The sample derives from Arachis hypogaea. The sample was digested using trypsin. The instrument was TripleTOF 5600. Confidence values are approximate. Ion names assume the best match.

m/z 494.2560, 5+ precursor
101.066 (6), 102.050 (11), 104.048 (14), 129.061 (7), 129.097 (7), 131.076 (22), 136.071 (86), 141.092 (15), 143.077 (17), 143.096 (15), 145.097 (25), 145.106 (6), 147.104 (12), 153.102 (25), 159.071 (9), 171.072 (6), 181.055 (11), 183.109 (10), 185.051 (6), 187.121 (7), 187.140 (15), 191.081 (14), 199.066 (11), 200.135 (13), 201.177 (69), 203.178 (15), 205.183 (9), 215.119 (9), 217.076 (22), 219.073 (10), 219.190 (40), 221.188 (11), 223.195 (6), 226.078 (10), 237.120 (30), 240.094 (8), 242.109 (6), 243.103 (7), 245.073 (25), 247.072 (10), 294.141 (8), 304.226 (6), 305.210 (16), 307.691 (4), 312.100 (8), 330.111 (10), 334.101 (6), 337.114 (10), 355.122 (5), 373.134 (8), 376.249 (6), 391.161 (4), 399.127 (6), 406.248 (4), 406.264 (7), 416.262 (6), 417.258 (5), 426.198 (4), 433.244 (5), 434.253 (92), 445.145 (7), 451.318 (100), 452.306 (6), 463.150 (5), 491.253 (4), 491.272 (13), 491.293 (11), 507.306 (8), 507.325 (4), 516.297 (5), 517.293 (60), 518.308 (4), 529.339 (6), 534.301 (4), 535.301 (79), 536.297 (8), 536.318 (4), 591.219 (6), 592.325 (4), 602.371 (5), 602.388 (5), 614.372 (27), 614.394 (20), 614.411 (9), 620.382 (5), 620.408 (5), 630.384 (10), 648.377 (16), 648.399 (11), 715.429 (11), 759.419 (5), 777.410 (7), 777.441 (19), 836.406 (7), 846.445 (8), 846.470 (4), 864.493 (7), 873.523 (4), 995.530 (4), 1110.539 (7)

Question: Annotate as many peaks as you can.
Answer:
ion	m/z
cleaved tag	305.210
y(2) 2+	307.691
int DEQ-H2O	355.122
int DEQ	373.134
a(1)	406.264
b(1)	434.253
y(1)	451.318
int ESMD	463.150
a(2)	507.306
b(2)-H2O	517.293
b(2)	535.301
y(2)	614.372
a(3)	620.382
b(3)-H2O	630.384
b(3)	648.377
y(3)	715.429
b(4)-H2O	759.419
b(4)	777.441
b(5)-H2O	846.445
b(7)	1110.539

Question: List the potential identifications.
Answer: [iTRAQ8plex]-ETIESMDEQNLSATYK[iTRAQ8plex] [0.99]

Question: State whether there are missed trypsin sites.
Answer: No.

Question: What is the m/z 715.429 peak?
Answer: You are looking at y(3) at m/z 715.429, which corresponds to the last 3 residues (TYK), charge 1+.

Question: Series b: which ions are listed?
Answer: b1, b2, b3, b4 and b7.